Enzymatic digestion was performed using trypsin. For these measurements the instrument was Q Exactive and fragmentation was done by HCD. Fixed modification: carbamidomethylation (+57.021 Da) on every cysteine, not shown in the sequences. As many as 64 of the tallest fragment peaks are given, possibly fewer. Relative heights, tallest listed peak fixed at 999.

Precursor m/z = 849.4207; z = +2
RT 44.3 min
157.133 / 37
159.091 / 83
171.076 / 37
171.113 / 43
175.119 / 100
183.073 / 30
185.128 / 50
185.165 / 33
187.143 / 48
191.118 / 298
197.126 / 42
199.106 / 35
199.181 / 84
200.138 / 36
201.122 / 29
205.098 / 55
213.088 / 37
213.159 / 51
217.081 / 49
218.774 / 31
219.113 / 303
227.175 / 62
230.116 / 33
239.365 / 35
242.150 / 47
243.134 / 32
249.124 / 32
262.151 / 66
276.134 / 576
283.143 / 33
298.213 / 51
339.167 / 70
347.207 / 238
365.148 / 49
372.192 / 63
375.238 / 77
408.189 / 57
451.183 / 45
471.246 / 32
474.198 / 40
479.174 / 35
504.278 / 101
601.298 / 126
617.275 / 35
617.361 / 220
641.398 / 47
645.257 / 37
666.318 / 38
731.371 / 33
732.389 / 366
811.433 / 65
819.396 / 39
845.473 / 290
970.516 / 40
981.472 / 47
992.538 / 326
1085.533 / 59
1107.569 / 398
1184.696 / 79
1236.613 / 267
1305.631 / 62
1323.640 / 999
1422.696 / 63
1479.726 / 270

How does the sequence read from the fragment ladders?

The neutral mass is 1696.827 Da for the 2+ precursor at m/z 849.4207.

Reading from the C-terminal end, the y series starts at water plus a proton (19.018):
y1 175.119: +156.101 = R
y2 262.151: +87.032 = S
y3 375.238: +113.087 = L/I
y4 504.278: +129.040 = E
y5 617.361: +113.083 = L/I
y6 732.389: +115.028 = D
y7 845.473: +113.084 = L/I
y8 992.538: +147.065 = F
y9 1107.569: +115.031 = D
y10 1236.613: +129.044 = E
y11 1323.640: +87.027 = S
y(n) 1479.726: +156.086 = perhaps R, or G + V (order unknown)
From the last y ion to the intact peptide (MH+): 218.11 = perhaps A + F (order unknown)

From the N-terminus, the b series, with one proton (1.007) as its origin:
b2 219.113: +218.106 = perhaps A + F (order unknown)
b3 276.134: +57.021 = G

Between the cleavages of b 276.134 and y 1323.640, by the precursor mass: 99.07 = V

Sequence with mass gaps: [218.106 Da]GVSEDFLDLELSR. Leu and Ile weigh the same, so both are written L.

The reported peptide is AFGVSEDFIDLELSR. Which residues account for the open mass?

AF accounts for the 218.106 gap (calc. 218.106).
Whole peptide: calculated 1696.831 Da, measured 1696.827.

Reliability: very high, 99%
Identified fragments: y1 at 175.119, a2 at 191.118, LS internal at 201.122, FG internal at 205.098, SE internal at 217.081, b2 at 219.113, LE internal at 243.134, y2 at 262.151, b3 at 276.134, y3 at 375.238, IDLE internal at 471.246, SEDF internal at 479.174, y4 at 504.278, y5 at 617.361, y13-H2O^2 at 731.371, y6 at 732.389, y7 at 845.473, y8 at 992.538, y9 at 1107.569, y10 at 1236.613, y11-H2O at 1305.631, y11 at 1323.640, y13 at 1479.726